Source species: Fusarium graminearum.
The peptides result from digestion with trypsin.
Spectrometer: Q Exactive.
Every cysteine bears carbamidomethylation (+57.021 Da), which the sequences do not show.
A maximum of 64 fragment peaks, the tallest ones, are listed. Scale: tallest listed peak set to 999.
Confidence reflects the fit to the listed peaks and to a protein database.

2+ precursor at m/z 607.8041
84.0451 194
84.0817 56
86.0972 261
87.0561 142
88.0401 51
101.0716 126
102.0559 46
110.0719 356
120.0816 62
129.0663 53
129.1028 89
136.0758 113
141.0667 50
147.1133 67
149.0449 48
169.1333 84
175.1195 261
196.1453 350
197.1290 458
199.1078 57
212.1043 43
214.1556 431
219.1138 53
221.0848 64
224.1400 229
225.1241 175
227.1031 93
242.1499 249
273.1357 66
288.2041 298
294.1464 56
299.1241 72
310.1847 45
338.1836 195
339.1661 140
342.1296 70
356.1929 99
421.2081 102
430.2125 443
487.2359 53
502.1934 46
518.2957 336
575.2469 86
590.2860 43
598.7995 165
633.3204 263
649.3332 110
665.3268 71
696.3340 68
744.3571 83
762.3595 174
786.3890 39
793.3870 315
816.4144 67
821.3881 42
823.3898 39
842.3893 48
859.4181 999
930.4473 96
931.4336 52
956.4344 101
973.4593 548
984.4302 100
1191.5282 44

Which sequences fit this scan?
QLNPEDTEIR
Estimated probability: 99%

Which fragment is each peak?
84.0451 (immonium E-18); 86.0972 (immonium L/I); 87.0561 (immonium N); 88.0401 (immonium D); 101.0716 (a(1)); 102.0559 (immonium E); 175.1195 (y(1)); 199.1078 (internal PE-28); 212.1043 (internal NP); 214.1556 (a(2)); 224.1400 (b(2)-18); 225.1241 (b(2)-17); 227.1031 (internal PE); 242.1499 (b(2)); 288.2041 (y(2)); 338.1836 (b(3)-18); 339.1661 (b(3)-17); 342.1296 (internal PED); 356.1929 (b(3)); 421.2081 (y(7)-18^2); 430.2125 (y(7)^2); 487.2359 (y(8)^2); 518.2957 (y(4)); 598.7995 (precursor-18^2); 633.3204 (y(5)); 744.3571 (y(6)-18); 762.3595 (y(6)); 842.3893 (y(7)-17); 859.4181 (y(7)); 956.4344 (y(8)-17); 973.4593 (y(8))

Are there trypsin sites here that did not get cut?
No missed sites.

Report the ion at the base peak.
That peak, m/z 859.4181, is y(7): the last 7 residues (PEDTEIR), charge 1+.

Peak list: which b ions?
b2 and b3.